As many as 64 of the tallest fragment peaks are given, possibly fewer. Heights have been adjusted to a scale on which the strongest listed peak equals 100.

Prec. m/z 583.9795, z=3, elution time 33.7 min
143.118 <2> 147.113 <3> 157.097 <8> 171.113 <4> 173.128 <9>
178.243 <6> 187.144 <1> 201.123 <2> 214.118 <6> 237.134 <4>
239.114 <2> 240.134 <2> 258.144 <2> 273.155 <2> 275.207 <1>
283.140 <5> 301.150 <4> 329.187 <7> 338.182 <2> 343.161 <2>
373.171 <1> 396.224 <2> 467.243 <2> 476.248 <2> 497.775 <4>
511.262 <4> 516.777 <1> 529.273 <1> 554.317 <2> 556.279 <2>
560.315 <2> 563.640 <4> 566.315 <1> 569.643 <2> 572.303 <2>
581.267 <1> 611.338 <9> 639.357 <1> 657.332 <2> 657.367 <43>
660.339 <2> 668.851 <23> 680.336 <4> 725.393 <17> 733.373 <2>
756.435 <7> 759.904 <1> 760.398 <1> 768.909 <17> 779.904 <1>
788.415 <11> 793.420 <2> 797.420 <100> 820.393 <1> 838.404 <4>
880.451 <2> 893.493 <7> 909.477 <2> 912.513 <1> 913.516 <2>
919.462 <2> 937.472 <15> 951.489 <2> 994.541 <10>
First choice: (carb)-IGSLDNITHVPGGGNKK
Assignment confidence: 80%
Measured neutral mass: 1748.917 Da
Annotated peaks: y1 = 147.11; y2 = 275.21; y6 = 560.32; y7 = 657.37; y7(2+) = 329.19; y8 = 756.44; y9 = 893.49; y10 = 994.54; y10(2+) = 497.78; y11(2+) = 554.32; y12(2+) = 611.34; y13(2+) = 668.85; y14(2+) = 725.39; y15(2+) = 768.91; y16(2+) = 797.42; b1 = 157.10; b2 = 214.12; b3 = 301.15; y13-NH3(2+) = 660.34; y15-H2O(2+) = 759.90; y15-NH3(2+) = 760.40; y16-H2O(2+) = 788.42; b3-H2O = 283.14; b4-H2O = 396.22; a3 = 273.16; int. SL-CO = 173.13; int. SL = 201.12; int. HV = 237.13; int. TH = 239.11; int. GSL-H2O = 240.13; int. GSL = 258.14; int. THV = 338.18; int. LDN = 343.16; int. GSLD = 373.17; int. PGGGNK = 511.26

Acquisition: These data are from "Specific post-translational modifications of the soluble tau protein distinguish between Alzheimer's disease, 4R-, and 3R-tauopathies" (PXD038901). The sample was obtained from Homo sapiens. The sample: material: post mortem brain cortex. The sample was digested using trypsin. Acquisition: HCD on Orbitrap Fusion Lumos.